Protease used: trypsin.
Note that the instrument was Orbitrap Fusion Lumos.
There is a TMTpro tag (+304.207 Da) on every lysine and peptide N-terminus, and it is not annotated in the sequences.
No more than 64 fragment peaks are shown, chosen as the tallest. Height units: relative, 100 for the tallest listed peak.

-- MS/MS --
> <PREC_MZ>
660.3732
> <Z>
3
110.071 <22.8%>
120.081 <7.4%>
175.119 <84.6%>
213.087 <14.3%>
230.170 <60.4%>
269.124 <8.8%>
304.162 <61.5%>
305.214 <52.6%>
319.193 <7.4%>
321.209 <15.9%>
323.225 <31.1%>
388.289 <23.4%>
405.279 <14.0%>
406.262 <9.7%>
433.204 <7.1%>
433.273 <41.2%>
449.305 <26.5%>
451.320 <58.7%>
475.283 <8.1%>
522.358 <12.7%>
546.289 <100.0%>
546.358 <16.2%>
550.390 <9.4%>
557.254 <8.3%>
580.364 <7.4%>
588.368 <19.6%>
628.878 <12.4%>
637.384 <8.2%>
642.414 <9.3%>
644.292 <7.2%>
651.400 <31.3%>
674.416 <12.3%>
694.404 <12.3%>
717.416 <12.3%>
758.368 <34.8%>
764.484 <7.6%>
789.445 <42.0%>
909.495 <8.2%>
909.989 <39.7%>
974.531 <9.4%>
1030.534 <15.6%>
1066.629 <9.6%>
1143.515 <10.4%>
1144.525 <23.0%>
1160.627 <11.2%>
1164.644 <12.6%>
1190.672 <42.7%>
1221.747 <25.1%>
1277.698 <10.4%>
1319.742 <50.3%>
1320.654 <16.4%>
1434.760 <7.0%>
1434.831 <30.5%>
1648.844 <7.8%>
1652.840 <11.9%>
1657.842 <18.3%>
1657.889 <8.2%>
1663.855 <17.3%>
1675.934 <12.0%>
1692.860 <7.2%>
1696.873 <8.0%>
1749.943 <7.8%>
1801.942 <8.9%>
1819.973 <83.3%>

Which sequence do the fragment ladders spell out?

Neutral precursor mass: 1978.098 Da, from m/z 660.3732 at charge 3+.

Starting from water plus a proton (19.018), the y series reads from the C-terminus:
y1 175.119: +156.101 = R
y2 304.162: +129.043 = E
y3 433.204: +129.042 = E
y4 546.289: +113.085 = L/I
y6 758.368: +212.079 = a gap that could be D + P
y7 1190.672: +432.304 = K(+304.21)
Between the last y ion and the whole peptide (MH+): 788.43 = a stretch of undetermined residues

b series, N-terminal residue first, counted from a proton (1.007):
b1 433.273: +432.266 = Q with the terminal +304.21
b2 546.358: +113.085 = L/I
b3 674.416: +128.058 = Q
b4 789.445: +115.029 = D
b5 1221.747: +432.302 = K(+304.21)

Partial sequence: QLQDK[212.079 Da]LEER. L stands for leucine or isoleucine, which have the same mass.

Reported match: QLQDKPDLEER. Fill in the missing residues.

PD accounts for the 212.079 gap (calc. 212.080).
Whole peptide: calculated 1978.098 Da, measured 1978.098.

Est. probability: 99%
Fragment annotation:
- 175.119: y1
- 304.162: y2
- 305.214: tag ion
- 405.279: a1
- 433.204: y3
- 433.273: b1
- 546.289: y4
- 546.358: b2
- 644.292: y5-NH3
- 674.416: b3
- 717.416: b7 2+
- 758.368: y6
- 789.445: b4
- 1190.672: y7
- 1221.747: b5